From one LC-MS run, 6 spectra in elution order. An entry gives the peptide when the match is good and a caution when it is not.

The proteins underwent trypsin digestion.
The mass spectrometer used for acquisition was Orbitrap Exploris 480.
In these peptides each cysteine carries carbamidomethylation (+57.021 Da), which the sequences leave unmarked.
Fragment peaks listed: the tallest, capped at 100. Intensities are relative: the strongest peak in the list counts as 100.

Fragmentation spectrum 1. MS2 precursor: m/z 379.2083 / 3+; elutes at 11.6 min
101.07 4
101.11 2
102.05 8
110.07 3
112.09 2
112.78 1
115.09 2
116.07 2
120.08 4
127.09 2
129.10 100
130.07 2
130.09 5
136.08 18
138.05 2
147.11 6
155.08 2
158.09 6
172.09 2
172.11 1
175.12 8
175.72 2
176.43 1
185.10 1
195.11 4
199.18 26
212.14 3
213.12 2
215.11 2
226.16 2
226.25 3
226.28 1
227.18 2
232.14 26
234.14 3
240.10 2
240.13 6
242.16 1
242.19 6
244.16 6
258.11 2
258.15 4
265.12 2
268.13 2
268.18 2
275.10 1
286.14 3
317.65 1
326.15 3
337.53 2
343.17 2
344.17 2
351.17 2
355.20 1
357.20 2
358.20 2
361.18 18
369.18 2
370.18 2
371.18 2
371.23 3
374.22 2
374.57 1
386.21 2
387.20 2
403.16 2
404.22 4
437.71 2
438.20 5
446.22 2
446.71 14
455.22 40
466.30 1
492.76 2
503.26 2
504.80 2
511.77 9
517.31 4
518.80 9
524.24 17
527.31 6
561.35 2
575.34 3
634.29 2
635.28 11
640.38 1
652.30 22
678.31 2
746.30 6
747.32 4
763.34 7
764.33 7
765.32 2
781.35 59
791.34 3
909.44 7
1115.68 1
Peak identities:
y6	781.35
y7²⁺	455.22
a2	199.18
y2	232.14
y5	652.30
Y immonium	136.08
y3	361.18
y4	524.24
y7-NH3²⁺	446.71
y5-NH3	635.28
y8²⁺	511.77
y1	175.12
E immonium	102.05
y7	909.44
y6-H2O	763.34
int KE-H2O	240.13
y1-NH3	158.09
int IK	242.19
Q immonium	101.07
int KE	258.15
y5-H2O	634.29
R-NH3 immonium	112.09
int EQ-H2O	240.10
y2-NH3	215.11
int EQ	258.11
K immonium	101.11
b2	227.18
y3-H2O	343.17
y3-H2O²⁺	172.09
y7-H2O²⁺	446.22
y5-H2O²⁺	317.65
b4-H2O	466.30
Match: LIKEQYEGR
Confidence in the match: very high, 99%
Other candidates: -
Intensity explained: 56%; Cleavages seen: 8 of 8; Measured neutral mass: 1134.603 Da; Cleavage: one end was not made by the enzyme; Residues the ladder does not order: none

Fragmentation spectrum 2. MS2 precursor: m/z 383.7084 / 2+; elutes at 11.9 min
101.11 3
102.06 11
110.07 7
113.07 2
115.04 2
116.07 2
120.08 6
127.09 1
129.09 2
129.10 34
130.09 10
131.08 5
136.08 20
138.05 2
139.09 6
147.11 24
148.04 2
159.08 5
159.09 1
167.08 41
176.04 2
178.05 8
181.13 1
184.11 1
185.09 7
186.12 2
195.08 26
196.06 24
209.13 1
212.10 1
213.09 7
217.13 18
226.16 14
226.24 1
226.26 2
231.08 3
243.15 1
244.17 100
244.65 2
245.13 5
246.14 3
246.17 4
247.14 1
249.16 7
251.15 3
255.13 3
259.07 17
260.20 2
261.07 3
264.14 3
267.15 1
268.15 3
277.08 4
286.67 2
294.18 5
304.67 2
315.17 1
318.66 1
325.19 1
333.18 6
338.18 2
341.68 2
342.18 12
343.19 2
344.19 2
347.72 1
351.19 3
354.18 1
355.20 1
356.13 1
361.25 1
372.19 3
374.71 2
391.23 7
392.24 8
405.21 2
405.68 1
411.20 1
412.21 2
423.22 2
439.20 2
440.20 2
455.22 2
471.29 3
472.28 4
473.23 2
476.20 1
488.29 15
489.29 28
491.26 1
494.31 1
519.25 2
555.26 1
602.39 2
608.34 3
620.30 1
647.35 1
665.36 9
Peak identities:
y1-H2O	129.10
y1	147.11
E immonium	102.06
y1-NH3	130.09
y6	665.36
F immonium	120.08
y6²⁺	333.18
a2	131.08
y2	294.18
b2	159.08
y5	608.34
K immonium	101.11
b5	473.23
y5²⁺	304.67
precursor-H2O²⁺	374.71
y3-H2O	405.21
y3	423.22
b5-H2O	455.22
b4	344.19
y6-H2O	647.35
b6	620.30
Match: TGGKEFK
Confidence in the match: low, 45%
Other candidates: other - low, 55%
Measured neutral mass: 765.402 Da

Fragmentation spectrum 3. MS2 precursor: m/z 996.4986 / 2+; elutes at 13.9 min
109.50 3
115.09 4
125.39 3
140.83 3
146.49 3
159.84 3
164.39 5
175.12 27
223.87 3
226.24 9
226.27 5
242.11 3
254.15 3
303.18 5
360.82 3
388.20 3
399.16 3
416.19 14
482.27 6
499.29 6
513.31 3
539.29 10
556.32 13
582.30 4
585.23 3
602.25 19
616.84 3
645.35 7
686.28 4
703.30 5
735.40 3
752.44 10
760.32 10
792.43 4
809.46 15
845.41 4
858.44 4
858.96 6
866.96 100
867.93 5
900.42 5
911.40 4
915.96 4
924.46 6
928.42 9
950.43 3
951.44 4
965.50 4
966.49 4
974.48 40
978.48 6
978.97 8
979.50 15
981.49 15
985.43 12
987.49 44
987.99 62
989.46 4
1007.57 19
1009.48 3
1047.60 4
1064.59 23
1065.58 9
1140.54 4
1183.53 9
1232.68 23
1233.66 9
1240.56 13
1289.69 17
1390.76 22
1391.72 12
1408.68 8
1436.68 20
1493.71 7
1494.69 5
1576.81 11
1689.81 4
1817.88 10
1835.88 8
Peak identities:
y19²⁺	866.96
precursor-NH3²⁺	987.99
precursor-H2O²⁺	987.49
y1	175.12
y12	1064.59
y14	1232.68
y16	1390.76
b16	1436.68
y11	1007.57
b6	602.25
y15	1289.69
b4	416.19
y6	556.32
b11	985.43
y18	1576.81
b8	760.32
y6-NH3	539.29
b21	1817.88
b10	928.42
a16	1408.68
b17	1493.71
y15²⁺	645.35
y5-NH3	482.27
y20²⁺	924.46
y5	499.29
b7	703.30
y3	303.18
b21-H2O²⁺	900.42
y19-NH3²⁺	858.44
y20-NH3²⁺	915.96
b7-NH3	686.28
b19	1689.81
b10-NH3	911.40
b19²⁺	845.41
y14²⁺	616.84
b6-NH3	585.23
int GPV	254.15
int AGP(ox)	242.11
b4-NH3	399.16
Match: SGDRGETGPAGP(ox)AGPIGPVGAR
Confidence in the match: low, 40%
Other candidates: SGDRGETGPAGPAGP(ox)IGPVGAR - very low, 35%; other - very low, 25%
The fragments leave the site open.
Measured neutral mass: 1990.983 Da

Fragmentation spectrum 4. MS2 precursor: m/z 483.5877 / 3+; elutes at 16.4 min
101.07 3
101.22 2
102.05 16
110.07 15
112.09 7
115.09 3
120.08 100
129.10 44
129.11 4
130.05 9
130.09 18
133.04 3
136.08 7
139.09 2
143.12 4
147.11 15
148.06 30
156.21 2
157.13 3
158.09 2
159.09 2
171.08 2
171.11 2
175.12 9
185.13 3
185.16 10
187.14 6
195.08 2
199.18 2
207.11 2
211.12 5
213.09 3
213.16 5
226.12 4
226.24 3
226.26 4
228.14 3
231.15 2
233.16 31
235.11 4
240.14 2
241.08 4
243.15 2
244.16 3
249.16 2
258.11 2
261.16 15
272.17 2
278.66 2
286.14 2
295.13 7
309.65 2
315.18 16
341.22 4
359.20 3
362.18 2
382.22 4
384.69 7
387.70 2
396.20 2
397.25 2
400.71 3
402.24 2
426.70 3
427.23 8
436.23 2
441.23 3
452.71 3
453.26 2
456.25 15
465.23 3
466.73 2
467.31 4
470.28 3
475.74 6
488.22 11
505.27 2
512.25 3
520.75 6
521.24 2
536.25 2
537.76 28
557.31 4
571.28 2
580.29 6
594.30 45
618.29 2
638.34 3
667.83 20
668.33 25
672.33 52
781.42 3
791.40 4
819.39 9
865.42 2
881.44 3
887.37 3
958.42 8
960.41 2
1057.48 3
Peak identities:
F immonium	120.08
y10²⁺	594.30
a2	233.16
y9²⁺	537.76
y11²⁺ M+1	668.33
y11²⁺	667.83
y5²⁺	315.18
b2	261.16
y8²⁺	488.22
int IV-CO	185.16
y1	175.12
y8-NH3	958.42
R-NH3 immonium	112.09
b10-NH3²⁺	580.29
int IV	213.16
int VA-CO	143.12
R immonium	129.11
C(cam) immonium	133.04
y7-NH3	887.37
y7²⁺	452.71
y3	359.20
y9-NH3	1057.48
y1-NH3	158.09
int VA	171.11
y2	272.17
b2-H2O	243.15
Match: IFIVACDNRSPR at M+1
Confidence in the match: very high, 99%
Other candidates: -
Intensity explained: 47%; Cleavages seen: 9 of 11; Measured neutral mass: 1447.741 Da (M+1 peak); Residues the ladder does not order: C6-D7, N8-R9

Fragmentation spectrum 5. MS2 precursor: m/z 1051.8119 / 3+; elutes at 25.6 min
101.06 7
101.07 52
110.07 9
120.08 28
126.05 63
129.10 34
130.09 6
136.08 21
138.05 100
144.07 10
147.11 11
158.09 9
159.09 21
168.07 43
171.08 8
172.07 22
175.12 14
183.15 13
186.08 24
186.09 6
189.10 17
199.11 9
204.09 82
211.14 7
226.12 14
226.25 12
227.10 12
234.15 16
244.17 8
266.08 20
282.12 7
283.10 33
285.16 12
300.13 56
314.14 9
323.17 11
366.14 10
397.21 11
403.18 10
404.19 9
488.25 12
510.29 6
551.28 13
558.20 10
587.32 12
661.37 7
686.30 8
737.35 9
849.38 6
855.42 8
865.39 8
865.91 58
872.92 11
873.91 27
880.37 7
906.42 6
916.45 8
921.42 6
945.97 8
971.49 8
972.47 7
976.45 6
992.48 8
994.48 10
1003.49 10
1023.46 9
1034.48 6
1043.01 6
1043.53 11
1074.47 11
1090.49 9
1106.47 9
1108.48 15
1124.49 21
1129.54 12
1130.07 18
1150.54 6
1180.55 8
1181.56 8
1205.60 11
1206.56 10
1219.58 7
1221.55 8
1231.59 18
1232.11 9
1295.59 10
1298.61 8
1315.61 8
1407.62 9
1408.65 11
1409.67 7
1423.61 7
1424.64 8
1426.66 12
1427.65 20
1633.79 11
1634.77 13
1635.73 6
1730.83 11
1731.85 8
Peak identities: none made
Match: not identified
Measured neutral mass: 3152.414 Da

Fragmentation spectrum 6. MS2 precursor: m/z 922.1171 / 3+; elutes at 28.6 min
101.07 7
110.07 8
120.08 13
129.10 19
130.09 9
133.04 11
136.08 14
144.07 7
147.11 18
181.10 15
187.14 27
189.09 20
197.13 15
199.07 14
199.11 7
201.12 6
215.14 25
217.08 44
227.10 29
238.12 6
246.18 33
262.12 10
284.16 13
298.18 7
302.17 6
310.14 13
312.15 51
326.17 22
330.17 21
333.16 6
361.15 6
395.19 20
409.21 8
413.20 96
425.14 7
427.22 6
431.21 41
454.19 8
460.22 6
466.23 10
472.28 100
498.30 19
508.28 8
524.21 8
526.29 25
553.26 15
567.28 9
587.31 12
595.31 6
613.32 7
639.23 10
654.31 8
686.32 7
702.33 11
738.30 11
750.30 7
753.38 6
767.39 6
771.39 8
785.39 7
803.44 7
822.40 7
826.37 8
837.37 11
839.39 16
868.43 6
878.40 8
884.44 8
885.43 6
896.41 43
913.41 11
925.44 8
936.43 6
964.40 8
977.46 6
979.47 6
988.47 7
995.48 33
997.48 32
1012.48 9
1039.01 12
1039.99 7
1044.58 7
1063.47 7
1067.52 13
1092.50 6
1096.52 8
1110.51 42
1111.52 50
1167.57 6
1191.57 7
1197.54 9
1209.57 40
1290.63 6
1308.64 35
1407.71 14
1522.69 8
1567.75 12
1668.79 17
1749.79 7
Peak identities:
y4	472.28
b4-H2O	413.20
b3-H2O	312.15
y10 M+1	1111.52
b2	217.08
y8	896.41
y10	1110.51
b4	431.21
y11	1209.57
y12	1308.64
y9	995.48
y2	246.18
b10	997.48
int PE	227.10
int TL-CO	187.14
int TL	215.14
b5-H2O	526.29
int PEV	326.17
b3	330.17
a2	189.09
y1-H2O	129.10
y1	147.11
y15	1668.79
y7	839.39
int TL-H2O	197.13
int T(-h2o)P	181.10
b2-H2O	199.07
y13	1407.71
y20²⁺	1067.52
int T(-h2o)PE	310.14
y14	1567.75
y19²⁺	1039.01
y5	587.31
y6	702.33
C(cam) immonium	133.04
y1-NH3	130.09
b8	771.39
y15-NH3²⁺	826.37
int T(-h2o)PEV	409.21
y8-H2O	878.40
H immonium	110.07
y16²⁺	884.44
b6-H2O	613.32
y11-H2O	1191.57
int GHDD	425.14
y18-H2O²⁺	988.47
int PEVTCV	686.32
int PE-CO	199.11
b10-H2O	979.47
y10-H2O	1092.50
b8-H2O	753.38
y22²⁺	1167.57
int VTCV	460.22
int PEVT	427.22
a3	302.17
int IS	201.12
int GT(-h2o)P	238.12
y12-H2O	1290.63
int VTC	361.15
y9-H2O	977.46
Match: DTLTISGT(-h2o)PEVTCVVVDVGHDDPEVK
Confidence in the match: low, 45%
Other candidates: DTLTISGTPE(-h2o)VTCVVVDVGHDDPEVK - very low, 25%; DTLT(-h2o)ISGTPEVTCVVVDVGHDDPEVK - very low, 5%; DTLTIS(-h2o)GTPEVTCVVVDVGHDDPEVK - very low, 5%; other - very low, 20%
The fragments leave the site open.
Measured neutral mass: 2763.329 Da